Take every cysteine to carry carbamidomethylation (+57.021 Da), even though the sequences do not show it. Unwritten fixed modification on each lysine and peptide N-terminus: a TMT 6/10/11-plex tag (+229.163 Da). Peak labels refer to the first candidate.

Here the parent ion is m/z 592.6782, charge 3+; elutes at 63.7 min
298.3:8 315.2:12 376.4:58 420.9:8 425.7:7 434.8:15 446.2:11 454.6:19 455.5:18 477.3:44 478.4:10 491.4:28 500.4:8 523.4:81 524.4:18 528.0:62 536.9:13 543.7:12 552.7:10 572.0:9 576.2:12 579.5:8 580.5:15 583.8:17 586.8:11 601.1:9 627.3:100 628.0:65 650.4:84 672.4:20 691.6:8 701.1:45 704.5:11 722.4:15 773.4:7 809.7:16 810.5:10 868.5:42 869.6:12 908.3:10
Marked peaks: 376.4 = y1+, 425.7 = b6-H2O++, 434.8 = b6++, 454.6 = y5++, 523.4 = y2+, 524.4 = y2+ isotope, 528.0 = b7++, 552.7 = y7++, 586.8 = precursor-H2O+++, 627.3 = b9++, 672.4 = b4+, 701.1 = b10++, 704.5 = y4-H2O+, 722.4 = y4+, 868.5 = b6+, 869.6 = b6+ isotope
Interpretation: NTLNPVWQAFK - 99%
Modified residues: only the fixed ones | Mass error: -0.5 ppm | Share of listed intensity explained: 55% | Backbone bonds with an ion: 5 of 10 | Protein's organism: Homo sapiens | Neutral mass: 1775.013 Da | Residues the ladder does not order: N1-N4, P5-V6, Q8-A9

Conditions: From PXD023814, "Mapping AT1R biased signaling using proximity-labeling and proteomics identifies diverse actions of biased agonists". Sampled organism(s): Homo sapiens. Sample conditions: material: cells (streptavidin-enriched proximity-labeled proteins); genotype: doxycycline-inducible AT1R-APEX overexpression; extract: biotin-streptavidin enrichment; method: TMT multiplexed labeling, Orbitrap. Digestion: trypsin. Precursor fragmentation: CID. Fragment m/z values are accurate only to about 0.5.